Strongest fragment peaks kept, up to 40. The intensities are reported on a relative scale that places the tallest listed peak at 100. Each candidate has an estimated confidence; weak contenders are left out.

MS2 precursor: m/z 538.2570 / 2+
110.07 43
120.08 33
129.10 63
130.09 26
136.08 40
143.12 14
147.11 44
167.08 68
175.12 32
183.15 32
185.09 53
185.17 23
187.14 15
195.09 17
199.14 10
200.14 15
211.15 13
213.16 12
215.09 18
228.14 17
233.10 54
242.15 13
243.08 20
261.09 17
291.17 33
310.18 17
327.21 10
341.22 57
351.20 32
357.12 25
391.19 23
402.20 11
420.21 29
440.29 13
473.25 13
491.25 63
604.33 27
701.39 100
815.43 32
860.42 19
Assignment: EMNPIAEGSK
P(correct): 0.99
Modified residues: none
Molecular formula: C44H74N12O17S
Precursor mass error: -2.0 ppm
Share of listed intensity explained: 52%
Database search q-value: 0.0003
Precursor neutral mass: 1074.499 Da
Order not fixed by the main ion series: E1-M2, G8-S9
Assignments:
110.07 43 unknown
120.08 33 unknown
129.10 63 y(1)-18
130.09 26 y(1)-17
136.08 40 unknown
143.12 14 unknown
147.11 44 y(1)
167.08 68 unknown
175.12 32 unknown
183.15 32 PI-28 internal
185.09 53 unknown
185.17 23 unknown
187.14 15 unknown
195.09 17 unknown
199.14 10 unknown
200.14 15 unknown
211.15 13 PI internal
213.16 12 unknown
215.09 18 unknown
228.14 17 unknown
233.10 54 a(2)
242.15 13 unknown
243.08 20 b(2)-18
261.09 17 b(2)
291.17 33 y(3)
310.18 17 unknown
327.21 10 unknown
341.22 57 unknown
351.20 32 y(7)(2+)
357.12 25 b(3)-18
391.19 23 unknown
402.20 11 y(4)-18
420.21 29 y(4)
440.29 13 unknown
473.25 13 unknown
491.25 63 y(5)
604.33 27 y(6)
701.39 100 y(7)
815.43 32 y(8)
860.42 19 unknown

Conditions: Enzyme: trypsin. Peptides were fragmented with HCD.